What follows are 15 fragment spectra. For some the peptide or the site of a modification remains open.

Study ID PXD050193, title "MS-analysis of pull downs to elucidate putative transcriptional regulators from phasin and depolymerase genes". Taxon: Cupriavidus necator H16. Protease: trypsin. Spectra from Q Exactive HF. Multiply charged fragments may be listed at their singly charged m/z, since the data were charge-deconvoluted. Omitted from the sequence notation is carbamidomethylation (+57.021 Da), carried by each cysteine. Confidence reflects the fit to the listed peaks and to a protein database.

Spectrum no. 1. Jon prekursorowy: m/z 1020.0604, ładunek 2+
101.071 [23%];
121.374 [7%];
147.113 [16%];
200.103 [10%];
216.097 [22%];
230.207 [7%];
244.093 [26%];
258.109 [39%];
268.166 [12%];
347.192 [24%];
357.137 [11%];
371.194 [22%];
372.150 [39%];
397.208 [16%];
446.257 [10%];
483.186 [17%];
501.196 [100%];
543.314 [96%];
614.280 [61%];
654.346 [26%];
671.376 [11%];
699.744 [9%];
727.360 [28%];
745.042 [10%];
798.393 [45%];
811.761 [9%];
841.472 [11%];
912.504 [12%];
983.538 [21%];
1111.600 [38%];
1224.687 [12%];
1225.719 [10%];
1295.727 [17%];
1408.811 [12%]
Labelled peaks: no assignments
Best match: no reliable match

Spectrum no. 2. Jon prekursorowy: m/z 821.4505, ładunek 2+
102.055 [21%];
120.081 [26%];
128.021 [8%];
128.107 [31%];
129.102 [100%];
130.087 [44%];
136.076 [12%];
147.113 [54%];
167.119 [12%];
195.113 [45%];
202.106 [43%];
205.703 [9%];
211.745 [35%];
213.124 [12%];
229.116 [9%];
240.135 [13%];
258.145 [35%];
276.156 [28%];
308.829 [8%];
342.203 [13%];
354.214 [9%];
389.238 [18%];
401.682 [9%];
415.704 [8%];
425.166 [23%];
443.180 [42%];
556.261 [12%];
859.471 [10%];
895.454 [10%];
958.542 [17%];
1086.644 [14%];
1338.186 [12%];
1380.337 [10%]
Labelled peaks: no assignments
Best match: no reliable match

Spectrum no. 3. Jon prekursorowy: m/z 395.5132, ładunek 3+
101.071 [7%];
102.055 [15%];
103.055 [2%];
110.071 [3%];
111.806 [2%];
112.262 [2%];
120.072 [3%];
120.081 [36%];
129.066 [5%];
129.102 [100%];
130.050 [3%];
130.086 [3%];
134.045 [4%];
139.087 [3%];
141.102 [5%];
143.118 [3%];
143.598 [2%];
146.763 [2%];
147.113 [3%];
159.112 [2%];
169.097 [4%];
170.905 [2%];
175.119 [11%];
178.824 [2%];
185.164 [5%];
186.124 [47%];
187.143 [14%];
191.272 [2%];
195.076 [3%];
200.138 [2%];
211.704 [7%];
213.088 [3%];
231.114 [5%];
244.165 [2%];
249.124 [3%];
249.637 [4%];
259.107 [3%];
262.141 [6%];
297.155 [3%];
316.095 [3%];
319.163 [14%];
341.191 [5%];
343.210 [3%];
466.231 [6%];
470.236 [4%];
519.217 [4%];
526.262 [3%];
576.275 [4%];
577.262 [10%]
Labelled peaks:
- imm(E), 102.055
- imm(F), 120.081
- y(1), 134.045
- b(2)-NH3, 169.097
- b(2), 186.124
- y(2), 262.141
- b(3)-H2O, 297.155
- y(3), 319.163
- y(4), 466.231
- b(5), 519.217
- b(6)-CH4SO, 526.262
- y(5)-H2O, 577.262
Best match: GKEM[+15.9949]GAEFGKD (0.85)
Precursor error: -0.1 ppm
Bond coverage: 6 of 10
Protein's organism: Cupriavidus necator

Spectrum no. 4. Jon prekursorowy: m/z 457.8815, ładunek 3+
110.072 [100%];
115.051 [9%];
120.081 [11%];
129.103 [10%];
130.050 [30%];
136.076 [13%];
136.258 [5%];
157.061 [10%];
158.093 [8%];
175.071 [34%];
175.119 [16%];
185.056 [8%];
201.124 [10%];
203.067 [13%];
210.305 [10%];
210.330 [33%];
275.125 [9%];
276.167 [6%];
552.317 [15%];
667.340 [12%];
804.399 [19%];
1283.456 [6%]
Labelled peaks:
- imm(H), 110.072
- imm(Y), 136.076
- y(1)-NH3, 158.093
- a(2), 175.071
- y(1), 175.119
- b(2)-H2O, 185.056
- b(2), 203.067
- internal HH, 275.125
- y(2), 276.167
- y(4), 552.317
- y(5), 667.340
- y(6), 804.399
Best match: DSDIHHDYLTR (0.98)
Precursor error: +0.9 ppm
Bond coverage: 6 of 10

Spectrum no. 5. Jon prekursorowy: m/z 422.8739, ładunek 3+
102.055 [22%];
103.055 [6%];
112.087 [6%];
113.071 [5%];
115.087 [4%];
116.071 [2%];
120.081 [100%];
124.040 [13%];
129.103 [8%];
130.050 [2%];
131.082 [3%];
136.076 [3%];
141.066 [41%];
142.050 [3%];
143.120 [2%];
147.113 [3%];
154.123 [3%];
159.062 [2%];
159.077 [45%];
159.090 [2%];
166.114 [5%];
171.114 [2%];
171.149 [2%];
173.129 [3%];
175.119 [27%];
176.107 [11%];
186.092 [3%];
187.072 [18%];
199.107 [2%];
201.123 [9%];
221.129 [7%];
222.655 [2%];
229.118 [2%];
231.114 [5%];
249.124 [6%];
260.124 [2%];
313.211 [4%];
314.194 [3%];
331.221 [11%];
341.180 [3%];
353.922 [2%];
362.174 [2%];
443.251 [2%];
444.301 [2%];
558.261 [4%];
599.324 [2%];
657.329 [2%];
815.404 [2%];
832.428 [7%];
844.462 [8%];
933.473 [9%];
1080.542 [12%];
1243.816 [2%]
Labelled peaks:
- imm(E), 102.055
- imm(R-NH3), 112.087
- imm(F), 120.081
- a(2), 159.077
- y(2)(2+), 166.114
- internal TV-CO, 173.129
- y(1), 175.119
- b(2), 187.072
- internal TV, 201.123
- internal FT-CO, 221.129
- internal VE, 229.118
- internal FT-H2O, 231.114
- internal FT, 249.124
- internal TGT, 260.124
- y(2)-H2O, 313.211
- y(2)-NH3, 314.194
- y(2), 331.221
- y(4)-NH3, 558.261
- y(5)-NH3, 657.329
- y(7)-NH3, 815.404
- y(7), 832.428
- y(8), 933.473
- y(9), 1080.542
Best match: GEFTGTVEDRR (0.90)
Precursor error: -0.1 ppm
Bond coverage: 5 of 10
Protein's organism: Cupriavidus necator

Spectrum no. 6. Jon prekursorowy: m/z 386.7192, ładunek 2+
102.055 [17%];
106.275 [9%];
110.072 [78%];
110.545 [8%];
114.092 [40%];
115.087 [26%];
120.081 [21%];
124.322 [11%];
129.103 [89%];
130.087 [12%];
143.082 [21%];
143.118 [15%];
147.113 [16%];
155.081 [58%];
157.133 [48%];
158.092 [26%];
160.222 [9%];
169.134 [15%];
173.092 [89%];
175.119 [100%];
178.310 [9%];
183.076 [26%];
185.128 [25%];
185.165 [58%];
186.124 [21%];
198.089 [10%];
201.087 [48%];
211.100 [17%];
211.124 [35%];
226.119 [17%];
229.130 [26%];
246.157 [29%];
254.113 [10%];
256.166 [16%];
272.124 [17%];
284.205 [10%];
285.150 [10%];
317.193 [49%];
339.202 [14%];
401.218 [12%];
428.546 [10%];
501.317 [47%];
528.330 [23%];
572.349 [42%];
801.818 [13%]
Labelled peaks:
- a(1), 102.055
- internal AA-CO, 115.087
- internal AA, 143.082
- internal AL-CO, 157.133
- y(1)-NH3, 158.092
- a(2), 173.092
- y(1), 175.119
- b(2)-H2O, 183.076
- internal AL, 185.128
- b(2), 201.087
- y(2)-NH3, 229.130
- y(2), 246.157
- b(3)-H2O, 254.113
- internal AAL, 256.166
- b(3), 272.124
- y(3), 317.193
- y(5), 501.317
- y(6), 572.349
Best match: EAALAAAR (0.70)

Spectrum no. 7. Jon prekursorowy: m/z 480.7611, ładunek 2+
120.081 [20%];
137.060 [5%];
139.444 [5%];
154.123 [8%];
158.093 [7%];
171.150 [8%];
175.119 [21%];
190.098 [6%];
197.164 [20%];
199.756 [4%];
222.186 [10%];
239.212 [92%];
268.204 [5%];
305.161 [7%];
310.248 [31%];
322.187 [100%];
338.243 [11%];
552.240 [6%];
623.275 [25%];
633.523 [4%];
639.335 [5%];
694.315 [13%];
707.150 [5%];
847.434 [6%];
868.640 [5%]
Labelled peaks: no assignments
Best match: none found

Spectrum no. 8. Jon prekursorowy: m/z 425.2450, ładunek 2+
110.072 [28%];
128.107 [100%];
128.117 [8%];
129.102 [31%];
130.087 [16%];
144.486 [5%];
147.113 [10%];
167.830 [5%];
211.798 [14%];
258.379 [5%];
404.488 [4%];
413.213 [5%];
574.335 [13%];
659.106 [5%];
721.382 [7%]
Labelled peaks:
- y(1)-H2O, 129.102
- y(1)-NH3, 130.087
- y(1), 147.113
- y(6), 721.382
Best match: KPEYKGK (0.60) or KM[+15.9949]EAVKK (0.15)
Different peptides fit this precursor.

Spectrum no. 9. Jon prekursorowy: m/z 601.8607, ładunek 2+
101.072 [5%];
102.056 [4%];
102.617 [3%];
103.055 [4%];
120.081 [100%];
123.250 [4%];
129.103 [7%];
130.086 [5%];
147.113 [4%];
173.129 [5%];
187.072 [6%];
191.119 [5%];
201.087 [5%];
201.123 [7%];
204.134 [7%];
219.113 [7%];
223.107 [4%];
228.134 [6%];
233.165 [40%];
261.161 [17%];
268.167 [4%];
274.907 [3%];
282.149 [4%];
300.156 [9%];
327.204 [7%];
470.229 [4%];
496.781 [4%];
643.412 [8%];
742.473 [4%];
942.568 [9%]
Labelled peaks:
- imm(E), 102.056
- imm(F), 120.081
- y(1)-H2O, 129.103
- y(1)-NH3, 130.086
- y(1), 147.113
- internal FA-CO, 191.119
- internal AE, 201.087
- y(2), 204.134
- internal FA, 219.113
- internal LN, 228.134
- a(2), 233.165
- b(2), 261.161
- internal AEV, 300.156
- internal VLN, 327.204
- y(6), 643.412
- y(7), 742.473
- y(9), 942.568
Best match: IFAEVLNVLGK (0.80)

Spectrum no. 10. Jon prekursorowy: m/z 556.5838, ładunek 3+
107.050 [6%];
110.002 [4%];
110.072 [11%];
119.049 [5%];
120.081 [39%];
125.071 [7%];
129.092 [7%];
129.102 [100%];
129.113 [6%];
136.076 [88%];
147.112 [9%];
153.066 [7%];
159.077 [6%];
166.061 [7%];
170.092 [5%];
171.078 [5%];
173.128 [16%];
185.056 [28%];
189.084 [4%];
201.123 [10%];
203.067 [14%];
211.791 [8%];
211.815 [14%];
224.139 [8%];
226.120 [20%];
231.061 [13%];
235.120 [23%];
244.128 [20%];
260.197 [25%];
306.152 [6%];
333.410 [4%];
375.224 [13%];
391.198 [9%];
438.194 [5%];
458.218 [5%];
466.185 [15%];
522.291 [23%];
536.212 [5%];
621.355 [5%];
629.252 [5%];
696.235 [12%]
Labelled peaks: no assignments
Best match: none found

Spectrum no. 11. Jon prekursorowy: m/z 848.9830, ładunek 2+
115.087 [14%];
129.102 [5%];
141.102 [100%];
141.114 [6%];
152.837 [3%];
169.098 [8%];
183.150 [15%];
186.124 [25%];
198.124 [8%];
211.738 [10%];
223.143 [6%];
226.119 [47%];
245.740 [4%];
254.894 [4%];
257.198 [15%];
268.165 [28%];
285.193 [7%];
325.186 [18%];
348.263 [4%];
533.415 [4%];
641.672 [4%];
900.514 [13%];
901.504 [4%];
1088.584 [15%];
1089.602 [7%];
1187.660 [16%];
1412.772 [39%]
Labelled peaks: no assignments
Best match: none found

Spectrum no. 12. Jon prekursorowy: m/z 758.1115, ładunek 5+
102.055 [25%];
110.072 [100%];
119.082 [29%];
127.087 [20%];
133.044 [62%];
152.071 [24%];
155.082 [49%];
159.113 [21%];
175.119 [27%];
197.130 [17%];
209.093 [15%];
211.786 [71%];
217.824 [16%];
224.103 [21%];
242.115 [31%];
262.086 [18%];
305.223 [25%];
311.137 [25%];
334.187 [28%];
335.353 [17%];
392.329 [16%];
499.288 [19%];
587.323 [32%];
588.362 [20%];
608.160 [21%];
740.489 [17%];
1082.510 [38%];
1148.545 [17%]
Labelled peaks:
- imm(E), 102.055
- imm(H), 110.072
- imm(C(cam)), 133.044
- y(1), 175.119
- b(2), 197.130
- internal PGS-H2O, 224.103
- internal PGS, 242.115
- b(3), 334.187
- y(6), 587.323
- y(10), 1082.510
Best match: VPHWDDCDHCHGNGAEPGSSVETCPTCHGAGQVR (0.60)

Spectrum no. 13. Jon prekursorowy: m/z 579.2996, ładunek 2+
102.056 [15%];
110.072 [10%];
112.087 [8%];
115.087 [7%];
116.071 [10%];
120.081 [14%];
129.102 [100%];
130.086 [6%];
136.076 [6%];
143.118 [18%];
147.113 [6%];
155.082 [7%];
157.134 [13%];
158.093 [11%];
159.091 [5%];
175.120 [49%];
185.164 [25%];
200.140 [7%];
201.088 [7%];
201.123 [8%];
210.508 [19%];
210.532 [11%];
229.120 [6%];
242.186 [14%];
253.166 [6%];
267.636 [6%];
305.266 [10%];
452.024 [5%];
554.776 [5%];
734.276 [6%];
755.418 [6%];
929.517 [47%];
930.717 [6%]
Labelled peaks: no assignments
Best match: none found

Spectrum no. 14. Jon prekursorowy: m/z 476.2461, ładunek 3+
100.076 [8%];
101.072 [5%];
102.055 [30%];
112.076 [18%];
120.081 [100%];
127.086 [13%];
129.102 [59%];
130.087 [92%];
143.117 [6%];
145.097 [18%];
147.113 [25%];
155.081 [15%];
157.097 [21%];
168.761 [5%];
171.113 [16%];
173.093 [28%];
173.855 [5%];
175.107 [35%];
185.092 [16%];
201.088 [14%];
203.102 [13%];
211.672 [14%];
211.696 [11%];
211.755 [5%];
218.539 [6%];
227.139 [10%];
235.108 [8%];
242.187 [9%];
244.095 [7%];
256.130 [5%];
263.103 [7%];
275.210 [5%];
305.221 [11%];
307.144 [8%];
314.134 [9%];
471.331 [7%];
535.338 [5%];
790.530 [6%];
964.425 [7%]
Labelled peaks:
- imm(E), 102.055
- imm(F), 120.081
- y(1)-H2O, 129.102
- y(1)-NH3, 130.087
- internal TA-CO, 145.097
- y(1), 147.113
- internal TA-H2O, 155.081
- internal TA, 173.093
- a(2), 175.107
- b(2)-H2O, 185.092
- internal AE, 201.088
- b(2), 203.102
- internal LK, 242.187
- internal EN, 244.095
- b(3)-H2O, 256.130
- y(2), 275.210
- y(4)-CH4SO, 471.331
- y(4), 535.338
Best match: TTAENEFVM[+15.9949]LKK (0.75)

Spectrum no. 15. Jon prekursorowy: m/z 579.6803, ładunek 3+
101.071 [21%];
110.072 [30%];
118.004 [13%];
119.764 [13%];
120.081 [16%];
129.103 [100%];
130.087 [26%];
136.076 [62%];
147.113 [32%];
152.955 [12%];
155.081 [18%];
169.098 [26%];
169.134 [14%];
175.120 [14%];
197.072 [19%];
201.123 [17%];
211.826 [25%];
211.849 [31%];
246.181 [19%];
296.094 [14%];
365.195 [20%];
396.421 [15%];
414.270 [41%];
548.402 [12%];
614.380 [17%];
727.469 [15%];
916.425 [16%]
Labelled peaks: no assignments
Best match: no peptide assigned